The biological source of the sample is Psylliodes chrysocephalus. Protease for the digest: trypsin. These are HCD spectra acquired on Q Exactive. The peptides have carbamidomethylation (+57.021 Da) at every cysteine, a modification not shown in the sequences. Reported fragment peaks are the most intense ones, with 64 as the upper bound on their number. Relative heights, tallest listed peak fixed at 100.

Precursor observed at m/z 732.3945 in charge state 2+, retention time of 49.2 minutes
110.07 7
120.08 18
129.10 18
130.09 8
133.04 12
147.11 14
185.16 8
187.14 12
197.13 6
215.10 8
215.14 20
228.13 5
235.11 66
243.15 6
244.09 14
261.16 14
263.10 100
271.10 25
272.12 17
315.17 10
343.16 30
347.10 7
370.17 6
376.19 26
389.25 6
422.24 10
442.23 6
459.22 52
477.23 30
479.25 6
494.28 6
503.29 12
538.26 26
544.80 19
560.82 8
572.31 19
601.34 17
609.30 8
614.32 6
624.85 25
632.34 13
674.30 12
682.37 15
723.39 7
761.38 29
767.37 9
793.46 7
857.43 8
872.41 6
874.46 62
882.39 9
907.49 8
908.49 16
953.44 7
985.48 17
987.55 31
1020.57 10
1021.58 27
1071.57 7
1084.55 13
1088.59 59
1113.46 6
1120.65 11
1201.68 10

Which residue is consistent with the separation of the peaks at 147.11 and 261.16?
The interval measures 114.05 and matches asparagine (N), residue mass 114.04.

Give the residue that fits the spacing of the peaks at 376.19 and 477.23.
They sit 101.04 apart, and that matches threonine (T) (residue mass 101.05).

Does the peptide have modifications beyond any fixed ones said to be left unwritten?
Modifications to report: none.

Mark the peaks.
{"y1 +K": 147.11, "y2 +N": 261.16, "y3 +K": 389.25, "y4 +N": 503.29, "y5 +E": 632.34, "y6 +E": 761.38, "y7 +L": 874.46, "y8 +I": 987.55, "y8(2+)": 494.28, "y9 +T": 1088.59, "y9(2+)": 544.80, "y10 +I": 1201.68, "y10(2+)": 601.34, "b2 +DF": 263.10, "b3 +I": 376.19, "b4 +T": 477.23, "y1-18": 129.10, "y1-17": 130.09, "y2-18": 243.15, "y5-18": 614.32, "y7-17": 857.43, "y9-17": 1071.57, "b4-18": 459.22, "b5-18": 572.31, "a2": 235.11, "prec-18(2+)": 723.39, "int(IT-28)": 187.14, "int(IT-18)": 197.13, "int(IT)": 215.14, "int(EN)": 244.09, "immonium F": 120.08}

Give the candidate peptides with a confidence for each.
DFITILEENKNK
Confidence: very strong
Runners-up: none

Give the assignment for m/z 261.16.
m/z 261.16 is y2: the last 2 residues (NK), charge 1+.